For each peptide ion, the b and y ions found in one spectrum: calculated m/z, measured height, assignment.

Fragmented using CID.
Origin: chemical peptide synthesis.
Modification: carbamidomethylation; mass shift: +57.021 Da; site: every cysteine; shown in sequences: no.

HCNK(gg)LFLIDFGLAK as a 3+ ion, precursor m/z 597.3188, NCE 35
218.150 2 y2
298.097 3 b2
327.642 3 b4^2+
331.234 1 y3
382.221 2 y7^2+
384.185 17 b5^2+
388.255 5 y4
412.140 4 b3
438.763 6 y8^2+
457.719 53 b6^2+
512.297 11 y9^2+
514.261 100 b7^2+
535.324 23 y5
568.839 3 y10^2+
570.803 31 b8^2+
628.316 8 b9^2+
650.351 56 y6
654.278 10 b4
689.908 2 y11^2+
701.850 3 b10^2+
730.361 7 b11^2+
746.930 2 y12^2+
763.435 93 y7
767.362 23 b5
786.903 4 b12^2+
822.422 9 b13^2+
826.945 4 y13^2+
876.519 50 y8
914.430 9 b6
1023.587 27 y9
1027.514 3 b7
1136.671 1 y10

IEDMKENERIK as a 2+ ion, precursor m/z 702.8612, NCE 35
243.134 9 b2
260.197 5 y2
330.195 2 y5^2+
358.161 46 b3
394.717 1 y6^2+
416.298 22 y3
458.764 6 y7^2+
489.201 10 b4
524.284 100 y8^2+
545.341 12 y4
573.266 49 b9^2+
581.798 92 y9^2+
617.296 9 b5
629.808 38 b10^2+
646.319 33 y10^2+
659.383 56 y5
746.339 15 b6
788.426 75 y6
860.382 3 b7
916.521 41 y7
989.424 14 b8
1047.562 12 y8
1145.526 16 b9
1162.589 8 y9
1258.610 6 b10
1291.631 1 y10

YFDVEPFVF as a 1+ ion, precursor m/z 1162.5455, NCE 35
426.166 2 b3
509.276 55 y4
525.234 2 b4
638.318 7 y5
654.277 15 b5
737.387 3 y6
751.330 6 b6
852.414 3 y7
898.398 19 b7
997.467 100 b8
999.482 2 y8

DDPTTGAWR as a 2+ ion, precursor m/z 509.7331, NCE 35
175.119 1 y1
231.061 4 b2
328.114 1 b3
361.198 5 y2
394.706 100 y7^2+
429.162 4 b4
432.235 3 y3
452.220 2 y8^2+
489.257 14 y4
530.209 4 b5
587.231 1 b6
590.305 8 y5
658.268 5 b7
691.352 4 y6
788.405 15 y7
844.347 2 b8

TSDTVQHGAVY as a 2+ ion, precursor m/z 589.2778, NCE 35
182.081 15 y1
189.087 2 b2
281.150 27 y2
304.114 3 b3
385.177 1 b7^2+
387.201 1 y7^2+
405.162 4 b4
449.207 16 b9^2+
495.238 2 y9^2+
498.741 100 b10^2+
504.230 6 b5
538.754 2 y10^2+
546.267 8 y5
632.289 2 b6
674.326 10 y6
769.348 5 b7
773.394 6 y7
826.369 2 b8
874.442 5 y8
897.406 82 b9
989.469 12 y9
996.474 69 b10

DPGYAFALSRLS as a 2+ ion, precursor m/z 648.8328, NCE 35
213.087 2 b2
219.134 4 y2
270.108 7 b3
375.235 9 y3
397.232 4 y7^2+
433.172 15 b4
462.267 19 y4
504.209 22 b5
514.282 4 y9^2+
539.769 100 b10^2+
542.793 2 y10^2+
575.351 41 y5
591.319 10 y11^2+
596.311 72 b11^2+
722.314 12 b7
793.457 29 y7
835.398 19 b8
864.494 37 y8
922.430 8 b9
1027.557 4 y9
1078.532 21 b10
1084.579 2 y10

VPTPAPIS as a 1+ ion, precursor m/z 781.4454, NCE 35
298.176 5 b3
316.187 62 y3
387.224 4 y4
395.229 2 b4
466.266 61 b5
484.277 100 y5
563.319 4 b6
585.324 25 y6
676.403 75 b7
682.377 25 y7